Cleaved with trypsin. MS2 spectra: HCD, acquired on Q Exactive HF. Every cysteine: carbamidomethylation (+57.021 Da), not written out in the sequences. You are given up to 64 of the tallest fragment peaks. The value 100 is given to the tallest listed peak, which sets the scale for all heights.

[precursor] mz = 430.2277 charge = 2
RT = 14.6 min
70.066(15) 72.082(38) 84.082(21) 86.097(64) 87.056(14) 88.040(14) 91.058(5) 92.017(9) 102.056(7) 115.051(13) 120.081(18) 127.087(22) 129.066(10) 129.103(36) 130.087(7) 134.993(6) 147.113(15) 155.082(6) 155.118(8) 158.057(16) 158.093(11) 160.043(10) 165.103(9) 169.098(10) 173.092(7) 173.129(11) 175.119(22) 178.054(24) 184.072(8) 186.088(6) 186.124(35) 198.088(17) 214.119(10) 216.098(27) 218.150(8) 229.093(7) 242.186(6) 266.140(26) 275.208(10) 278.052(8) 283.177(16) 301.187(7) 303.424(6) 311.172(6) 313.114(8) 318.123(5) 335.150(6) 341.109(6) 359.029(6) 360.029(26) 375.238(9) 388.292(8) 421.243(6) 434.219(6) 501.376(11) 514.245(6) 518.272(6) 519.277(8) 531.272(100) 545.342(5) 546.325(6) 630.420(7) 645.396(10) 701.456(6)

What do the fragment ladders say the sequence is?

In neutral form, the 2+ precursor at m/z 430.2277 has a mass of 858.441 Da.

Here is the y series, read from the C-terminus and starting from water plus a proton (19.018):
y1 175.119: +156.101 = R
y2 335.150: +160.031 = C(+57.02)
y3 434.219: +99.069 = V
y4 531.272: +97.053 = P
Between the last y ion and the whole peptide (MH+): 328.18 = residues not identified by this step

Take a proton (1.007) as the start and read the b series from the N-terminus:
b(n) 129.066: +128.059 = a gap that could be Q, or A + G
b(n) 216.098: +87.032 = S

From b 216.098, y 531.272 and the neutral mass: 113.09 = L/I

These singly charged ions give only part of the sequence: [gap 128.059]SLPVCR. Each L may be isoleucine.

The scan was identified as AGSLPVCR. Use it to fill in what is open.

128.059 Da is AG, whose residues add up to 128.059.
The peptide's calculated mass is 858.438 Da.

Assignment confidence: 99%
Identified fragments: imm. P 70.07; imm. V 72.08; imm. L/I 86.10; b2 129.07; y1-17 158.09; y1 175.12; b3-18 198.09; b3 216.10; y4^2+ 266.14; b4-18 311.17; y2-17 318.12; y2 335.15; y3 434.22; y4-17 514.25; y4 531.27